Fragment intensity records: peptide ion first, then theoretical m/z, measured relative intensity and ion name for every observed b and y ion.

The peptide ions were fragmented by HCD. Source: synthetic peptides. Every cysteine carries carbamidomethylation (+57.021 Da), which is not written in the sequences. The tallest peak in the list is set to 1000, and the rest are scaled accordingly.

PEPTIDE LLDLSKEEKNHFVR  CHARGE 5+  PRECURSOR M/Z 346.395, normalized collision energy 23
(175.119, 51) (y1), (211.132, 29) (y3++), (227.175, 26) (b2), (274.187, 73) (y2), (279.661, 46) (y4++),
(310.503, 13) (y7+++), (336.682, 38) (y5++), (342.202, 43) (b3), (390.884, 10) (b10+++), (396.216, 49) (y9+++),
(400.730, 33) (y6++), (421.256, 99) (y3), (425.226, 311) (y10+++), (462.921, 408) (y11+++), (465.251, 35) (y7++),
(501.263, 1000) (y12+++), (529.773, 76) (y8++), (558.315, 42) (y4), (593.820, 56) (y9++), (637.336, 194) (y10++),
(672.358, 20) (y5), (800.453, 4) (y6), (929.495, 6) (y7), (1058.538, 4) (y8)

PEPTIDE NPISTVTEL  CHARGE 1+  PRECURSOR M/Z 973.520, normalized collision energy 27
(212.103, 224) (b2), (325.187, 1000) (b3), (412.219, 513) (b4), (513.267, 270) (b5), (612.335, 359) (b6)

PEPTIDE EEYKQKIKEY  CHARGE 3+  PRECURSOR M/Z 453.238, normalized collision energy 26
(182.081, 348) (y1), (259.092, 121) (b2), (276.655, 46) (y4++), (404.732, 43) (y6++), (439.219, 219) (y3),
(468.779, 384) (y7++), (524.295, 55) (b8++), (550.311, 1000) (y8++), (552.303, 328) (y4), (588.817, 950) (b9++),
(614.832, 175) (y9++), (680.398, 83) (y5), (808.456, 50) (y6)

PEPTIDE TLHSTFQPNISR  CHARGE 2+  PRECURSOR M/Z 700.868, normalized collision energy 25
(175.119, 50) (y1), (215.139, 16) (b2), (262.151, 28) (y2), (352.198, 254) (b3), (439.230, 68) (b4),
(540.278, 37) (b5), (586.331, 231) (y5), (593.802, 1000) (y10++), (650.344, 30) (y11++), (687.346, 35) (b6),
(714.389, 96) (y6), (815.405, 81) (b7), (861.458, 141) (y7), (962.505, 175) (y8), (1049.537, 394) (y9),
(1139.584, 11) (b10), (1186.596, 57) (y10)